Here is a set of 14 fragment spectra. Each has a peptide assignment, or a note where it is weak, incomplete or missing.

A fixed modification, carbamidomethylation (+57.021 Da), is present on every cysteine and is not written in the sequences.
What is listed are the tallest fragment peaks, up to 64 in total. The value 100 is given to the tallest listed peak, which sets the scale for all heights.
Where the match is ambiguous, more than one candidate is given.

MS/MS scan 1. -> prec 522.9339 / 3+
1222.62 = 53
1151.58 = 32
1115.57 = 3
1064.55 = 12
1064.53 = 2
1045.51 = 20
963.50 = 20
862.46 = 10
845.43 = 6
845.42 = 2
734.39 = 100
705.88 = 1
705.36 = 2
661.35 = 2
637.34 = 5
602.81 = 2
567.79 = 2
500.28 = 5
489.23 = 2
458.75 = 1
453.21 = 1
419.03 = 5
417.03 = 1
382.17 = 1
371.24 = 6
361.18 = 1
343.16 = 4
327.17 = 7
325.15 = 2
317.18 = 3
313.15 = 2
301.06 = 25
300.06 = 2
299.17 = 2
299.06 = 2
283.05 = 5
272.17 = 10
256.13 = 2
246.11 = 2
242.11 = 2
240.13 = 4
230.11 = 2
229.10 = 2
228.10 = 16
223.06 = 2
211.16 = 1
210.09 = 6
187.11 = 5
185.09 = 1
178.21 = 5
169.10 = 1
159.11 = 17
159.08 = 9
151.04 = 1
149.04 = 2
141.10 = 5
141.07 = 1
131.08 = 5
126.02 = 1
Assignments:
* 272.17 = y_2
* 371.24 = y_3
* 500.28 = y_4
* 637.34 = y_5
* 734.39 = y_6
* 862.46 = y_7
* 963.50 = y_8
* 1064.55 = y_9
* 1151.58 = y_10
* 1222.62 = y_11
* 661.35 = y_12^2
* 159.08 = b_2
* 246.11 = b_3
* 845.43 = y_7-NH3
* 567.79 = y_10-NH3^2
* 602.81 = y_11-H2O^2
* 141.07 = b_2-H2O
* 228.10 = b_3-H2O
* 327.17 = b_4-H2O
* 131.08 = a_2
* 159.11 = SV-CO internal
* 169.10 = SV-H2O internal
* 187.11 = SV internal
* 230.11 = TQ internal
Rank 1: ASSVASTTQPHEVPR
Assignment confidence: 0.99
Bond coverage: 12 of 14 | Source protein: Uncharacterized protein LOC113498982 isoform X1 (LOC113498982, A0A7E5W497) | Location: 692-706 | Precursor neutral mass: 1565.780 Da | Order not fixed by the main ion series: A1-S2, P14-R15

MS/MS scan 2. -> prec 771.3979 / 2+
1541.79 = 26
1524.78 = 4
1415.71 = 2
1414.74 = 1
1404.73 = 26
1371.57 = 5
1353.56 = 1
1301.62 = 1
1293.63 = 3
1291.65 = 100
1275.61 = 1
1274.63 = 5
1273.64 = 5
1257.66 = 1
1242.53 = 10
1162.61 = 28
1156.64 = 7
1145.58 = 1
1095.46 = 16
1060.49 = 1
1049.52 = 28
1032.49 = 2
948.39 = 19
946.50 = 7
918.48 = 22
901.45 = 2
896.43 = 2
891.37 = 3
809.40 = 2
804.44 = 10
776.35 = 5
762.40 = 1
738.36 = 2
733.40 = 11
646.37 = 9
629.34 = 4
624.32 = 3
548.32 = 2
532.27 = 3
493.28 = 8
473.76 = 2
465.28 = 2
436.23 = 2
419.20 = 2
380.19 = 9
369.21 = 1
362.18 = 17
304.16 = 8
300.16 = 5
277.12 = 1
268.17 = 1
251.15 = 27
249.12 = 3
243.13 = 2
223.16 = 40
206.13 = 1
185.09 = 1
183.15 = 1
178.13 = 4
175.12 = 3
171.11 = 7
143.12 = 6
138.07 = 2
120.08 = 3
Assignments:
* 175.12 = y_1
* 436.23 = y_4
* 646.37 = y_6
* 733.40 = y_7
* 804.44 = y_8
* 918.48 = y_9
* 1049.52 = y_10
* 1162.61 = y_11
* 1291.65 = y_12
* 1404.73 = y_13
* 251.15 = b_2
* 380.19 = b_3
* 493.28 = b_4
* 624.32 = b_5
* 738.36 = b_6
* 809.40 = b_7
* 896.43 = b_8
* 629.34 = y_6-NH3
* 901.45 = y_9-NH3
* 1032.49 = y_10-NH3
* 1273.64 = y_12-H2O
* 1274.63 = y_12-NH3
* 362.18 = b_3-H2O
* 1145.58 = b_11-H2O
* 223.16 = a_2
* 465.28 = a_4
* 762.40 = prec-H2O^2
* 1541.79 = prec
* 143.12 = IG-CO internal
* 171.11 = IG internal
* 185.09 = SP internal
* 243.13 = IE internal
* 268.17 = PIG internal
* 369.21 = ASPI internal
* 120.08 = Imm-F
Rank 1: HIELMNASPIGGFR
Assignment confidence: 0.99
Bond coverage: 10 of 13 | Precursor neutral mass: 1540.781 Da | Order not fixed by the main ion series: P9-I10, G11-F13

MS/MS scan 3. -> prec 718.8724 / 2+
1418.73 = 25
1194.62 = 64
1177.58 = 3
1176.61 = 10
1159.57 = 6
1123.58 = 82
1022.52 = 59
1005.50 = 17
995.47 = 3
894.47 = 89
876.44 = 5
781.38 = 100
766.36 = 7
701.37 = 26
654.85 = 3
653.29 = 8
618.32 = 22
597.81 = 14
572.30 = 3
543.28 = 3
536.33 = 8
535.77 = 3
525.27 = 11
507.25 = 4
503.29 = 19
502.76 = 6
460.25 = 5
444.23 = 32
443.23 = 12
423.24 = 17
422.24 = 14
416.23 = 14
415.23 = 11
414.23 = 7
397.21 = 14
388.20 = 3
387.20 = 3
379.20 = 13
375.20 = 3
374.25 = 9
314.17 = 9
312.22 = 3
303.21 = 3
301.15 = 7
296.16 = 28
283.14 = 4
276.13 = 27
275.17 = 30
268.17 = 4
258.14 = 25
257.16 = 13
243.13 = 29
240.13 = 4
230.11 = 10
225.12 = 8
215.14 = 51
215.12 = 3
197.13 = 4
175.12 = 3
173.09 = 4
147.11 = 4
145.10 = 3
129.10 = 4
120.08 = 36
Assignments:
* 147.11 = y_1
* 303.21 = y_2
* 374.25 = y_3
* 503.29 = y_4
* 618.32 = y_5
* 781.38 = y_6
* 894.47 = y_7
* 1022.52 = y_8
* 1123.58 = y_9
* 1194.62 = y_10
* 597.81 = y_10^2
* 243.13 = b_2
* 314.17 = b_3
* 543.28 = b_5
* 129.10 = y_1-H2O
* 1005.50 = y_8-NH3
* 502.76 = y_8-H2O^2
* 1176.61 = y_10-H2O
* 1177.58 = y_10-NH3
* 225.12 = b_2-H2O
* 296.16 = b_3-H2O
* 397.21 = b_4-H2O
* 525.27 = b_5-H2O
* 215.14 = a_2
* 145.10 = AT-CO internal
* 173.09 = AT internal
* 230.11 = TQ internal
* 283.14 = ATQ-H2O internal
* 301.15 = ATQ internal
* 414.23 = LATQ internal
Rank 1: ELATQIYDEARK
Assignment confidence: 0.99
Bond coverage: 10 of 11 | Source protein: RNA helicase (LOC113492699, A0A7E5VCU1) | Location: 351-362 | Precursor neutral mass: 1435.730 Da | Order not fixed by the main ion series: E1-L2

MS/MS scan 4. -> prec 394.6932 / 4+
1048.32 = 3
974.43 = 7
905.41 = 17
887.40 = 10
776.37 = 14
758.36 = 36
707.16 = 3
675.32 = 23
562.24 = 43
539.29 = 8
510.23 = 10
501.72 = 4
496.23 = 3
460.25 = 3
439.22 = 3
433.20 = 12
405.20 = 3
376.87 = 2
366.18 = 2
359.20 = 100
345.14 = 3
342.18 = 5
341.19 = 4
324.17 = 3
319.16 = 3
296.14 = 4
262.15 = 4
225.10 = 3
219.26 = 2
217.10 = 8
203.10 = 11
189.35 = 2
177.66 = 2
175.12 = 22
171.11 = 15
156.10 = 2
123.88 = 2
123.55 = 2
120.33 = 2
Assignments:
* 175.12 = y_1
* 262.15 = y_2
* 359.20 = y_3
* 460.25 = y_4
* 225.10 = b_2
* 296.14 = b_3
* 433.20 = b_4
* 217.10 = b_4^2
* 562.24 = b_5
* 675.32 = b_6
* 776.37 = b_7
* 905.41 = b_8
* 510.23 = b_9^2
* 341.19 = y_3-H2O
* 342.18 = y_3-NH3
* 539.29 = y_5-H2O
* 758.36 = b_7-H2O
* 887.40 = b_8-H2O
* 501.72 = b_9-NH3^2
* 345.14 = TEN internal
Rank 1: HSAHELTENPTPSR
Assignment confidence: 0.99
Bond coverage: 12 of 13 | Source protein: Transformer-2 protein homolog beta isoform X1 (LOC113491942, A0A7E5V9M5) | Location: 143-156 | Precursor neutral mass: 1574.744 Da | Order not fixed by the main ion series: H1-S2

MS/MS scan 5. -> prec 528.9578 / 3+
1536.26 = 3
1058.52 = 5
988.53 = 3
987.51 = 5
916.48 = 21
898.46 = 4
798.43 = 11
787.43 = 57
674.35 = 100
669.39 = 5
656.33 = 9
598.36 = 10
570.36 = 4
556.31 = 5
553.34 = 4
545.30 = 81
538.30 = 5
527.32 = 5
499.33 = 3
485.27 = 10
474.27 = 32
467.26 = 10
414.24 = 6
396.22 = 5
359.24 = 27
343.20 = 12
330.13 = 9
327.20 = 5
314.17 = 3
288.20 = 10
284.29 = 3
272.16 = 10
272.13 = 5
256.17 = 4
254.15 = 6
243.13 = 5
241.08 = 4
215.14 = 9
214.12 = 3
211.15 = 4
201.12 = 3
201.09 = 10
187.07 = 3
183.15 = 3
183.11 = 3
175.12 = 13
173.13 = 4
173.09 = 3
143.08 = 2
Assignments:
* 175.12 = y_1
* 288.20 = y_2
* 359.24 = y_3
* 474.27 = y_4
* 545.30 = y_5
* 674.35 = y_6
* 787.43 = y_7
* 916.48 = y_8
* 987.51 = y_9
* 201.12 = b_2
* 272.16 = b_3
* 527.32 = b_6
* 598.36 = b_7
* 669.39 = b_8
* 798.43 = b_9
* 656.33 = y_6-H2O
* 898.46 = y_8-H2O
* 183.11 = b_2-H2O
* 254.15 = b_3-H2O
* 173.13 = a_2
* 499.33 = a_6
* 570.36 = a_7
* 143.08 = AA internal
* 173.09 = AE-CO internal
* 187.07 = AD internal
* 201.09 = AE internal
* 214.12 = AAA internal
* 215.14 = EL-CO internal
* 243.13 = EL internal
* 256.17 = ALA internal
* 272.13 = AAE internal
* 314.17 = AEL internal
* 327.20 = ALAA internal
* 343.20 = SALA internal
Rank 1: LSALAAAAELEADALR
Assignment confidence: 0.99
Bond coverage: 12 of 15 | Precursor neutral mass: 1583.852 Da | Order not fixed by the main ion series: L1-S2, L4-A6

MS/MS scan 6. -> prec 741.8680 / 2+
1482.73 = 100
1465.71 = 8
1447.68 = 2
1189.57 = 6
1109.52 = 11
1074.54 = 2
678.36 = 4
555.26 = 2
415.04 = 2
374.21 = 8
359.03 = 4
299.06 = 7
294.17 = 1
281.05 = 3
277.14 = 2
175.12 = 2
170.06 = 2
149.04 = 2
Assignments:
* 175.12 = y_1
* 374.21 = y_3
* 1074.54 = y_9
* 1189.57 = y_10
* 294.17 = b_2
* 1109.52 = b_9
* 555.26 = b_9^2
* 277.14 = b_2-NH3
* 1482.73 = prec
Rank 1: HRDLEETIDAQR
Assignment confidence: 0.90
Bond coverage: 4 of 11 | Precursor neutral mass: 1481.721 Da | Order not fixed by the main ion series: H1-R2, L4-D9, A10-Q11

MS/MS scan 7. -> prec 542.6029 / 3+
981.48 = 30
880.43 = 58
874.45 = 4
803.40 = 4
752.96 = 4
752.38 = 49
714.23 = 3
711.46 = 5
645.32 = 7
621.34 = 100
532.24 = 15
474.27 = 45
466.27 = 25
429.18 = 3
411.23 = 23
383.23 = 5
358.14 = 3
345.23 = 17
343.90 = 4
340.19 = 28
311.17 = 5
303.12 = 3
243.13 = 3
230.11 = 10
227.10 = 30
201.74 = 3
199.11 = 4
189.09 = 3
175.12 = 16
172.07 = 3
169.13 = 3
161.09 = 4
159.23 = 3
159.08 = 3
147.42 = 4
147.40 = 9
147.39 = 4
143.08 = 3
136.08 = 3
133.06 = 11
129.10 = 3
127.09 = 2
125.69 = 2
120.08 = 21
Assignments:
* 175.12 = y_1
* 345.23 = y_3
* 474.27 = y_4
* 621.34 = y_5
* 311.17 = y_5^2
* 752.38 = y_6
* 981.48 = y_9
* 189.09 = b_2
* 532.24 = b_5
* 645.32 = b_6
* 161.09 = a_2
* 159.08 = TG internal
* 230.11 = TQ internal
* 120.08 = Imm-F
Rank 1: TSTQNLTGAMFEAVR
Assignment confidence: 0.99
Bond coverage: 8 of 14 | Source protein: Nardilysin-like isoform X1 (LOC113503180, A0A7E5WKF1) | Location: 803-817 | Precursor neutral mass: 1624.787 Da | Order not fixed by the main ion series: T1-S2, T3-N5, T7-A9, A13-V14

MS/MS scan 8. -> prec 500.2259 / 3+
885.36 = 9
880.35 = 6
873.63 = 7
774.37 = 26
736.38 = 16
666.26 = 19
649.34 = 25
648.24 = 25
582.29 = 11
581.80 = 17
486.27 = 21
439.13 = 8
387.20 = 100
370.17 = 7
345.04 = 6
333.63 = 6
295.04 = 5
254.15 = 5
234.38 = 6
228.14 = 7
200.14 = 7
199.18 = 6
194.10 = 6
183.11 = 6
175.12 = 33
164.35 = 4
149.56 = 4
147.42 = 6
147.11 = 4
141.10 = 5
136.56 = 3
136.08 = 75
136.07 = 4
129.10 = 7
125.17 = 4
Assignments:
* 175.12 = y_1
* 387.20 = y_3
* 194.10 = y_3^2
* 486.27 = y_4
* 649.34 = y_5
* 736.38 = y_6
* 228.14 = b_2
* 666.26 = b_5
* 370.17 = y_3-NH3
* 648.24 = b_5-H2O
* 200.14 = a_2
* 439.13 = YCD internal
* 136.08 = Imm-Y
Rank 1: QVYCDPSYVPDR
Assignment confidence: 0.99
Bond coverage: 7 of 11 | Precursor neutral mass: 1497.656 Da | Order not fixed by the main ion series: Q1-V2, Y3-D5, P10-D11

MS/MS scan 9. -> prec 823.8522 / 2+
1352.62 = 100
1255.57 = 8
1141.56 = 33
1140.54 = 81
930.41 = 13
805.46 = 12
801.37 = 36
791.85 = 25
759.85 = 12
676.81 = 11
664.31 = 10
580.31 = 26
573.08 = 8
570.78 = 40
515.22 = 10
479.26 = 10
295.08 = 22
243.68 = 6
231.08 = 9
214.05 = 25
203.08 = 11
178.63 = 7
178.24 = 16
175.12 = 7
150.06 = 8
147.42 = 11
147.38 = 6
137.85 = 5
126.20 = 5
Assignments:
* 175.12 = y_1
* 664.31 = y_6
* 801.37 = y_7
* 930.41 = y_8
* 1140.54 = y_10
* 570.78 = y_10^2
* 1255.57 = y_11
* 1352.62 = y_12
* 676.81 = y_12^2
* 295.08 = b_2
* 231.08 = b_2-CH4SO
* 791.85 = prec-CH4SO^2
Rank 1: M(+15.99)M(+15.99)PDPLEHATGMER
Assignment confidence: 0.99
Bond coverage: 7 of 13 | Precursor neutral mass: 1645.690 Da | Order not fixed by the main ion series: P5-L6, A9-E13

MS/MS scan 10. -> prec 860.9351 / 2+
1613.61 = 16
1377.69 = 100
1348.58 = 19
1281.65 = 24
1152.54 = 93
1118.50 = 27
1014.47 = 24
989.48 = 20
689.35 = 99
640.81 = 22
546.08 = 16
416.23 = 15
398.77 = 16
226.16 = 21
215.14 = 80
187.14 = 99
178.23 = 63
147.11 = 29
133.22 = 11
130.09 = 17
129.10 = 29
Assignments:
* 147.11 = y_1
* 989.48 = y_8
* 1152.54 = y_9
* 640.81 = y_10^2
* 1377.69 = y_11
* 689.35 = y_11^2
* 215.14 = b_2
* 1348.58 = b_11
* 129.10 = y_1-H2O
* 130.09 = y_1-NH3
* 187.14 = a_2
* 226.16 = PK internal
Rank 1: TLEPKYEENEDLLK
Assignment confidence: 0.99
Bond coverage: 7 of 13 | Source protein: Multifunctional methyltransferase subunit TRM112-like protein (LOC113496439, A0A7E5VTI5) | Location: 70-83 | Precursor neutral mass: 1719.856 Da | Order not fixed by the main ion series: T1-L2, E7-D11

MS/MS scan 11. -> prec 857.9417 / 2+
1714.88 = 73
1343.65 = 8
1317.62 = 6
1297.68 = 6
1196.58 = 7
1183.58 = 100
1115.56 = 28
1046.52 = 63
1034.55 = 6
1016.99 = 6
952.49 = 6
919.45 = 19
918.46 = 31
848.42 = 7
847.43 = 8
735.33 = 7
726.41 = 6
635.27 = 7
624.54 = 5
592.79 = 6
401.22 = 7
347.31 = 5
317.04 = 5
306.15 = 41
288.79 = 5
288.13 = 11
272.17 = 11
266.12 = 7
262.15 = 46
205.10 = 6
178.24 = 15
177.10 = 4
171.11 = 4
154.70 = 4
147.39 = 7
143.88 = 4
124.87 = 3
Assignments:
* 262.15 = y_2
* 635.27 = y_5
* 847.43 = y_7
* 918.46 = y_8
* 1046.52 = y_9
* 1183.58 = y_10
* 205.10 = b_2
* 306.15 = b_3
* 288.13 = b_3-H2O
* 401.22 = b_4-H2O
* 177.10 = a_2
* 1714.88 = prec
* 266.12 = HQ internal
Rank 1: GFTLLHQAIVEEDSR
Assignment confidence: 0.99
Bond coverage: 8 of 14 | Precursor neutral mass: 1713.869 Da | Order not fixed by the main ion series: G1-F2, I9-V10, E11-D13, S14-R15

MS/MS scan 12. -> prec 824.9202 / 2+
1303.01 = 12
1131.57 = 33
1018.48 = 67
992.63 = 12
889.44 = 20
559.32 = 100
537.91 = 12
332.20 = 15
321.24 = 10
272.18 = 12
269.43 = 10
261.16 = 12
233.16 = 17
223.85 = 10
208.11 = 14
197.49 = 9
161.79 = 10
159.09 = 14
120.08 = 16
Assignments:
* 559.32 = y_5
* 889.44 = y_9
* 1018.48 = y_10
* 1131.57 = y_11
* 261.16 = b_2
* 332.20 = b_3
* 233.16 = a_2
* 120.08 = Imm-F
* 159.09 = Imm-W
Rank 1: FLAWLEASGDPSVTR
Assignment confidence: 0.90
Bond coverage: 6 of 14 | Precursor neutral mass: 1647.826 Da | Order not fixed by the main ion series: F1-L2, A7-D10, P11-R15

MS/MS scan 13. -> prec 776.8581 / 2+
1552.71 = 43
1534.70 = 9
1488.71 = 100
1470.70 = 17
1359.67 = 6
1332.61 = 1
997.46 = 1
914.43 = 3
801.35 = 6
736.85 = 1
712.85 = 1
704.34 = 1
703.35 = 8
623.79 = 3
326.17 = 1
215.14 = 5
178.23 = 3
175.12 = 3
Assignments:
* 175.12 = y_1
* 703.35 = y_5
* 801.35 = y_6-NH3
* 914.43 = y_7-NH3
* 1359.67 = y_11-CH4SO
* 326.17 = b_3-H2O
* 215.14 = a_2
* 1552.71 = prec
Rank 1: ELTM(+15.99)MIDEENRR
Assignment confidence: 0.35
Alternatives: ELTMM(+15.99)IDEENRR (0.25)
Localization is not certain.
Precursor neutral mass: 1551.702 Da

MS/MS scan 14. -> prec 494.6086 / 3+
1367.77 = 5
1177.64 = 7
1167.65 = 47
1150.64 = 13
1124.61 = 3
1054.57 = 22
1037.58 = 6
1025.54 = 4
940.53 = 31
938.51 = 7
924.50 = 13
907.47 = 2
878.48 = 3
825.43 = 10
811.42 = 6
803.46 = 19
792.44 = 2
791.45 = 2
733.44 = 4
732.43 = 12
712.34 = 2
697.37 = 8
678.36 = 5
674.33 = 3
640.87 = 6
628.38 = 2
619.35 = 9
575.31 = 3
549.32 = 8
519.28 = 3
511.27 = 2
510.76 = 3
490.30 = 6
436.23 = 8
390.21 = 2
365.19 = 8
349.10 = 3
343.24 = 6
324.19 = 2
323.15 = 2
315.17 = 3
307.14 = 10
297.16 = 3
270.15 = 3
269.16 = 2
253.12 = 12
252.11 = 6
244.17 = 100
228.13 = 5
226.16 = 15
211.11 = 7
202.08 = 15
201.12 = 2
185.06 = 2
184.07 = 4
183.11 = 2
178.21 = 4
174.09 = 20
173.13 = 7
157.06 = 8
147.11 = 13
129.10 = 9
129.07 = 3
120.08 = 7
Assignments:
* 147.11 = y_1
* 244.17 = y_2
* 343.24 = y_3
* 490.30 = y_4
* 619.35 = y_5
* 732.43 = y_6
* 803.46 = y_7
* 940.53 = y_8
* 1054.57 = y_9
* 1167.65 = y_10
* 640.87 = y_11^2
* 1367.77 = y_12
* 202.08 = b_2
* 315.17 = b_3
* 129.10 = y_1-H2O
* 226.16 = y_2-H2O
* 519.28 = y_9-NH3^2
* 1150.64 = y_10-NH3
* 184.07 = b_2-H2O
* 185.06 = b_2-NH3
* 297.16 = b_3-H2O
* 174.09 = a_2
* 173.13 = SI-CO internal
* 183.11 = SI-H2O internal
* 201.12 = SI internal
* 228.13 = LN internal
* 252.11 = NH internal
* 323.15 = NHA internal
* 365.19 = LNH internal
* 390.21 = LEF internal
* 436.23 = LNHA internal
* 120.08 = Imm-F
Rank 1: NSILNHALEFVPK
Assignment confidence: 0.99
Bond coverage: 12 of 12 | Source protein: Ubiquinone biosynthesis protein (LOC113496685, A0A7E5VTY3) | Location: 71-83 | Precursor neutral mass: 1480.804 Da | Order not fixed by the main ion series: none

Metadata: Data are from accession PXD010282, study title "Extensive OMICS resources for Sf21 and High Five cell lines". Species listed for the study: Spodoptera frugiperda and Trichoplusia ni. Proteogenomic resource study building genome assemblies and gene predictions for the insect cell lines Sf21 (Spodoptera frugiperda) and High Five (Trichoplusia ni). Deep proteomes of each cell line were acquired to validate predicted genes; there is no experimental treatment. The peptides result from digestion with trypsin. Note that fragments of known charge are reported as if singly charged.